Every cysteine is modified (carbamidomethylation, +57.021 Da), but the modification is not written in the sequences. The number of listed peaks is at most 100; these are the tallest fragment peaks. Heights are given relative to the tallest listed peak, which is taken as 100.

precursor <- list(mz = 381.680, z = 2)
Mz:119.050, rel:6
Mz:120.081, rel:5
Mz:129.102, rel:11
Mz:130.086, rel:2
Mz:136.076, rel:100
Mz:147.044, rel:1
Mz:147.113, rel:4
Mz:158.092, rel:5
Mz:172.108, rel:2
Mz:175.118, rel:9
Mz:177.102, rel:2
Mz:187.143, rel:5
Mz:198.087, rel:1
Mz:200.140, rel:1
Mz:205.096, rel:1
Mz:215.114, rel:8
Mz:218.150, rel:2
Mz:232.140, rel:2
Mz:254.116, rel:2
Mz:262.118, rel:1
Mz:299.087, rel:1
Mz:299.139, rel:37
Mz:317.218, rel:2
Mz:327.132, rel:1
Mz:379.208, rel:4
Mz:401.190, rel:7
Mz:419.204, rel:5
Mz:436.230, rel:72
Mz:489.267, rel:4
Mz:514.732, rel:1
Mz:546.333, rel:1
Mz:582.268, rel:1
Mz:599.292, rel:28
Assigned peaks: 175.118: y1, 232.140: y2, 379.208: y3, 436.230: y4, 599.292: y5, 327.132: b2, 158.092: y1-NH3, 215.114: y2-NH3, 419.204: y4-NH3, 582.268: y5-NH3, 299.139: a2, 177.102: int GF-CO, 205.096: int GF, 262.118: int GFG, 120.081: immonium F, 136.076: immonium Y
Proposed sequence: YYGFGR
Confidence: 99%
Elemental formula: C37H47N9O9
Calculated monoisotopic mass: 761.3497 Da
Bond coverage: 5 of 5
Neutral mass: 761.345 Da
Order not fixed by the main ion series: none

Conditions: organism=Homo sapiens. Proteins were proteolysed with trypsin. Fragmentation was carried out by HCD.